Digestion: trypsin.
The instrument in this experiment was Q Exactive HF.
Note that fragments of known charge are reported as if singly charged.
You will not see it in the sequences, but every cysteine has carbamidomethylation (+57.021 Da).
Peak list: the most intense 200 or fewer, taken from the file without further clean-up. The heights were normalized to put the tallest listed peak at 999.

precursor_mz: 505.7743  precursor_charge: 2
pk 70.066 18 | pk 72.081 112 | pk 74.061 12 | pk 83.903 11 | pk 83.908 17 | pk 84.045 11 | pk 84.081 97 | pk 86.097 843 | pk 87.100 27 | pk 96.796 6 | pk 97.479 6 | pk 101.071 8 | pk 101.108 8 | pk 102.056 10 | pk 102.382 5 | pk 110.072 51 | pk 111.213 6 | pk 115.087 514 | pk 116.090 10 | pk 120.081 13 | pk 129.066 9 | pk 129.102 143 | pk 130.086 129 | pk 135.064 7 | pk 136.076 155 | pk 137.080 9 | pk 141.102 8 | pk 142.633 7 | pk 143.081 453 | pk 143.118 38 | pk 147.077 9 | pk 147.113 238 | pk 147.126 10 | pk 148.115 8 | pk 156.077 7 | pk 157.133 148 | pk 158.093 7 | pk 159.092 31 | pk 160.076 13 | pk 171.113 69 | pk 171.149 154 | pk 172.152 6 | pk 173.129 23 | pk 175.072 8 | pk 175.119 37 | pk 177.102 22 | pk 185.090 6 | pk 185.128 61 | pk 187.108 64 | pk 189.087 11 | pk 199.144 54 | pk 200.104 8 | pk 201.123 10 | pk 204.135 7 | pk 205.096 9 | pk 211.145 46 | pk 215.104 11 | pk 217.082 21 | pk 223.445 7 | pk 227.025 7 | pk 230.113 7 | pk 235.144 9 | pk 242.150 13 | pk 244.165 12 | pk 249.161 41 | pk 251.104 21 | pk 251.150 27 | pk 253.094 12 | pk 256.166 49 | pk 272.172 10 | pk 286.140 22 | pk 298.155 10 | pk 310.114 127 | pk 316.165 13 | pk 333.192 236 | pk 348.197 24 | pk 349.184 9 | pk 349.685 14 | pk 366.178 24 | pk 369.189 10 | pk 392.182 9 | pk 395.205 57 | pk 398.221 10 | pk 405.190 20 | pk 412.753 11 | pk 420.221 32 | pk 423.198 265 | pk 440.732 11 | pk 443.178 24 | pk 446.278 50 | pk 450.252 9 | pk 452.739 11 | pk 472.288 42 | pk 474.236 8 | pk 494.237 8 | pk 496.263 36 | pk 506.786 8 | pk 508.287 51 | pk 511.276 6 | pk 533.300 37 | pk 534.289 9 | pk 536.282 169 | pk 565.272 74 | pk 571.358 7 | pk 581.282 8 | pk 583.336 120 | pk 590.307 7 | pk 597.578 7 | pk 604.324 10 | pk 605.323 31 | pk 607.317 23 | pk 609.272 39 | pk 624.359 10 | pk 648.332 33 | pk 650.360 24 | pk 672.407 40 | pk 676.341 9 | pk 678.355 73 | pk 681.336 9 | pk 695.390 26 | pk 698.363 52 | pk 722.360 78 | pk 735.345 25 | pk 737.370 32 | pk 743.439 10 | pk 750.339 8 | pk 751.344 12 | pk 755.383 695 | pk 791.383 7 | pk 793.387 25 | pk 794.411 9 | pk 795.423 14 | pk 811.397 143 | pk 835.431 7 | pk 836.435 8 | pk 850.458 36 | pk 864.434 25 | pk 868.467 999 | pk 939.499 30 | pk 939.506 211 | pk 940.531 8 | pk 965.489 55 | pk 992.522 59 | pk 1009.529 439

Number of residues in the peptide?
Length: 9 residues.

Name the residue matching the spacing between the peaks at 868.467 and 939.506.
The gap amounts to 71.039; the matching residue is alanine (A) at residue mass 71.037.

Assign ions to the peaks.
84.081 immonium K-17; 86.097 immonium L/I; 87.100 immonium L/I M+1; 101.108 immonium K; 110.072 immonium H; 115.087 a(2); 116.090 a(2) M+1; 129.102 y(1)-18; 130.086 y(1)-17; 143.081 b(2); 143.118 internal-LG-28; 147.113 y(1); 148.115 y(1) M+1; 157.133 internal-AL-28; 159.092 immonium W; 171.113 internal-LG; 185.128 internal-AL; 242.150 internal-ALG; 251.150 internal-HI; 253.094 internal-DH; 256.166 b(3); 286.140 internal-LGD; 310.114 internal-GDH; 316.165 y(2)-17; 333.192 y(2); 349.685 y(5)(2+); 366.178 internal-DHI; 369.189 y(6)-18(2+); 423.198 internal-LGDH; 446.278 y(3); 565.272 b(6); 583.336 y(4); 650.360 a(7); 678.355 b(7); 681.336 y(5)-17; 698.363 y(5); 737.370 y(6)-18; 755.383 y(6); 850.458 y(7)-18; 864.434 b(8); 868.467 y(7); 939.506 y(8)

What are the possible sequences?
AALGDHIWK - 99%